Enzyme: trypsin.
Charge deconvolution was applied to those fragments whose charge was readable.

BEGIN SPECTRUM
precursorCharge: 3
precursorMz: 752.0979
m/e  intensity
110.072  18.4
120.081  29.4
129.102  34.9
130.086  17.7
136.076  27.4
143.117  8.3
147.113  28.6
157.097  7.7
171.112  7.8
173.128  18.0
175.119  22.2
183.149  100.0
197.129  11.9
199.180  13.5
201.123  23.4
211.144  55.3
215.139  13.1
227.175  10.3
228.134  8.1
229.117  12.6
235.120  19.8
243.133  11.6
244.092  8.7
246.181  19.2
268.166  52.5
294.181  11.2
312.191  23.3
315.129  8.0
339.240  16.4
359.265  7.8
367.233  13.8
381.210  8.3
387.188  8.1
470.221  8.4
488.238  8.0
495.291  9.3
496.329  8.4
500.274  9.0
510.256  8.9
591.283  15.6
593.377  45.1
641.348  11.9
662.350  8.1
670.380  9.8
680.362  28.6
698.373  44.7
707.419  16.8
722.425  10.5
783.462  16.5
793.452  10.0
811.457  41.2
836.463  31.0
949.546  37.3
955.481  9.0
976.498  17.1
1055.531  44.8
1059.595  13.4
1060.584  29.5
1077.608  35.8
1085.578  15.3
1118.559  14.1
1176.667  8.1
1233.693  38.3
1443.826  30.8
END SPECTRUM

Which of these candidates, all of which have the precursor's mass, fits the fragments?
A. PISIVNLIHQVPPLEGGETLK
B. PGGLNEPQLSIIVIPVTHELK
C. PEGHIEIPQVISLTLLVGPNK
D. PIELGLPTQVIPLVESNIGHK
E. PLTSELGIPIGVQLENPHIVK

E: PLTSELGIPIGVQLENPHIVK. A count of matched b and y ions gives 2 for A, 1 for B, 1 for C, 3 for D and 18 for E.

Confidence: confident
Annotated peaks: 183.149 = a2; 211.144 = b2; 268.166 = int(GIP); 593.377 = y5; 698.373 = b7; 811.457 = b8; 1233.693 = y11; 949.546 = y8; 1077.608 = y9; 129.102 = y1-H2O; 836.463 = y7; 1443.826 = y13; 680.362 = b7-H2O; 147.113 = y1; 312.191 = b3; 235.120 = int(PH); 246.181 = y2; 110.072 = immonium H; 130.086 = y1-NH3; 707.419 = y6; 783.462 = a8; 367.233 = int(PIGV); 1059.595 = y9-H2O; 215.139 = int(LT); 641.348 = b6; 197.129 = int(LT-H2O); 243.133 = int(EL); 294.181 = b3-H2O; 722.425 = y13(2+); 793.452 = b8-H2O; 670.380 = a7; 495.291 = int(PIGVQ); 510.256 = b5-H2O; 244.092 = int(EN); 496.329 = y4; 381.210 = b4-H2O; 143.117 = int(LG-CO); 228.134 = int(VQ); 1176.667 = y10; 387.188 = int(SELG); 171.112 = int(LG); 359.265 = y3; 157.097 = int(GV)